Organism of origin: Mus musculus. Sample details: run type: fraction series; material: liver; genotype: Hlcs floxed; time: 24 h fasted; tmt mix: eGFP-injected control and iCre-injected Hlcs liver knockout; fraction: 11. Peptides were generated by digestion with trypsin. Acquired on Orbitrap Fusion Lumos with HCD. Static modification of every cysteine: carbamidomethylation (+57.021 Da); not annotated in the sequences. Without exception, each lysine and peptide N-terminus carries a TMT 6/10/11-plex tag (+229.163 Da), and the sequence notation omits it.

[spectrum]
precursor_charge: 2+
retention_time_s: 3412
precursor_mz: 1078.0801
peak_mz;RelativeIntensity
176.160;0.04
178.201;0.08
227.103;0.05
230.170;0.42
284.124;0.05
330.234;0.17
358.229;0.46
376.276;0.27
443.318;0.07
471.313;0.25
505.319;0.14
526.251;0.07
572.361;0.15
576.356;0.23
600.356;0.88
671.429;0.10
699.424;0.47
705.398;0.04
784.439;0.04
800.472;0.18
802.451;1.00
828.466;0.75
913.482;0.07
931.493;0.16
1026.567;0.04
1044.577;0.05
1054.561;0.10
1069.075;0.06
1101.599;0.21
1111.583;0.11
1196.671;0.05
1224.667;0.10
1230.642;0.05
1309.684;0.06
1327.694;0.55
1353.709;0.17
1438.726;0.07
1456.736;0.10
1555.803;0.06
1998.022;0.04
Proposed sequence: QLEVEPEGLEPEAEK
Confidence in the match: 0.99
Calculated mass: 2154.1462 Da; Precursor error: -0.2 ppm; Explained intensity: 98%; Measured neutral mass: 2154.146 Da; Order not fixed by the main ion series: none
Peak annotations: {"802.451": "y5", "600.356": "b3", "828.466": "b5", "1327.694": "y10", "699.424": "b4", "358.229": "b1", "230.170": "intact tag", "376.276": "y1", "471.313": "b2", "576.356": "y3", "1101.599": "y8", "800.472": "a5", "1353.709": "b10", "330.234": "a1", "931.493": "y6", "572.361": "a3", "505.319": "y2", "1111.583": "b8", "1456.736": "y11", "1054.561": "b7", "671.429": "a4", "1224.667": "b9", "913.482": "y6-H2O", "526.251": "int. PEGLE", "1438.726": "y11-H2O", "443.318": "a2", "1309.684": "y10-H2O", "1069.075": "precursor-H2O^2", "1555.803": "y12", "284.124": "int. PEG", "1196.671": "a9", "227.103": "int. EP", "1230.642": "y9", "1044.577": "y7", "1026.567": "y7-H2O", "705.398": "y4", "784.439": "y5-H2O"}